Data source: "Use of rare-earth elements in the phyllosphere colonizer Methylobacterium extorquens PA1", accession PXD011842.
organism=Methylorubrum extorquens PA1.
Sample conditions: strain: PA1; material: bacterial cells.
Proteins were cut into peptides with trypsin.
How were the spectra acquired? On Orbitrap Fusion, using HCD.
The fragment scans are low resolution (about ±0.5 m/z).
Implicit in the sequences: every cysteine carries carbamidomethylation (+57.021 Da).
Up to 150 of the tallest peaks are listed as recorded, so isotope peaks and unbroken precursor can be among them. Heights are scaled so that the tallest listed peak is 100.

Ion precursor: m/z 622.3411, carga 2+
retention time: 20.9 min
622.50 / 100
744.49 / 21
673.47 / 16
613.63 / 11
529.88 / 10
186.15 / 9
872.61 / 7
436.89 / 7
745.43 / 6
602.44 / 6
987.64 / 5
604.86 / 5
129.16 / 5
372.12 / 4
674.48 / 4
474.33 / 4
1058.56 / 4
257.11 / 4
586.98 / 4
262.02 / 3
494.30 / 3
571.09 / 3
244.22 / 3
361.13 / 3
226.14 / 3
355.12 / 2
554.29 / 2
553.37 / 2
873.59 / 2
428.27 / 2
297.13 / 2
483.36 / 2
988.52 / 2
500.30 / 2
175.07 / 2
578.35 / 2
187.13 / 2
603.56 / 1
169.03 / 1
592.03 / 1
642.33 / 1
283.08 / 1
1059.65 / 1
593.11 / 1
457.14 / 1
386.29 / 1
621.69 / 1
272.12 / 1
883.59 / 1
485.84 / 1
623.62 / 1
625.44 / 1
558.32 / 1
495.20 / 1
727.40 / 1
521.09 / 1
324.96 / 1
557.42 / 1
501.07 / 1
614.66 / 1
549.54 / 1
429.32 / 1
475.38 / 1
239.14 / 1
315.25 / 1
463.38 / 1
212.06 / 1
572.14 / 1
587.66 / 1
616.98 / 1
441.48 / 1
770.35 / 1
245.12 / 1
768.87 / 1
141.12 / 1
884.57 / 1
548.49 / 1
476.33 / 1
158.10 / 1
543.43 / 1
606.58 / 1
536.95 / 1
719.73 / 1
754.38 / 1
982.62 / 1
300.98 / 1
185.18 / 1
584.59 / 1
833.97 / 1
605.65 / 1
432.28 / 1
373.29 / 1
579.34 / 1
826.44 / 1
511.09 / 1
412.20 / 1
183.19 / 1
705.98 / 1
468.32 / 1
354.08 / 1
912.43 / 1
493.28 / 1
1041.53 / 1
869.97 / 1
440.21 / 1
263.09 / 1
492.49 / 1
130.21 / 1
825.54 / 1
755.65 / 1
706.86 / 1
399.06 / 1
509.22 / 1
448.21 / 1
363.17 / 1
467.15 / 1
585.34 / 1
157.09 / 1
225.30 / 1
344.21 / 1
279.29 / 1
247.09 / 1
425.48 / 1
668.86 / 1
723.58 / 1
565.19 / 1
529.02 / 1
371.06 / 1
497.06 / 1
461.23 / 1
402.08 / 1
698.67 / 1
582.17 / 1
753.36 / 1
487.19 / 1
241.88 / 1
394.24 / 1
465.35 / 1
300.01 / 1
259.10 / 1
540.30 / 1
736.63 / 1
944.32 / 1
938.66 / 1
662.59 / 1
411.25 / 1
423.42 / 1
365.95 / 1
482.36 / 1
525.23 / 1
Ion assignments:
y1 +R 175.07
y3 +VS 361.13
y4 +L 474.33
y5 +Q 602.44
y6 +A 673.47
y7 +A 744.49
y8 +K 872.61
y8(2+) 436.89
y9 +D 987.64
y9(2+) 494.30
y10 +A 1058.56
y10(2+) 529.88
y11(2+) +N 586.98
b2 +AN 186.15
b3 +A 257.11
b4 +D 372.12
b5 +K 500.30
b7 +AA 642.33
b8 +Q 770.35
b9 +L 883.59
b10 +V 982.62
y1-H2O 157.09
y2-H2O 244.22
y5-NH3 585.34
y7-NH3 727.40
b3-H2O 239.14
b4-NH3 355.12
b5-H2O 482.36
b6-H2O 553.37
b6-NH3 554.29
b8-NH3 753.36
precursor-H2O(2+) 613.63
b4 M+1 373.29
y4 M+1 475.38
y5 M+1 603.56
y6 M+1 674.48
y7 M+1 745.43
y8 M+1 873.59
b9 M+1 884.57
y9 M+1 988.52
y10 M+1 1059.65
Matches: {"ANADKAAQLVSR": "99%"}
Mods: none | Molecular formula: C51H90N18O18 | Mass error: -0.3 ppm | Intensity explained: 45% | Bond coverage: 11 of 11 | Protein match: S-methyl-5'-thioadenosine phosphorylase (mtnP, A0AAX3WB10) | Residues: 231-242 | Order not shown by the fragments: none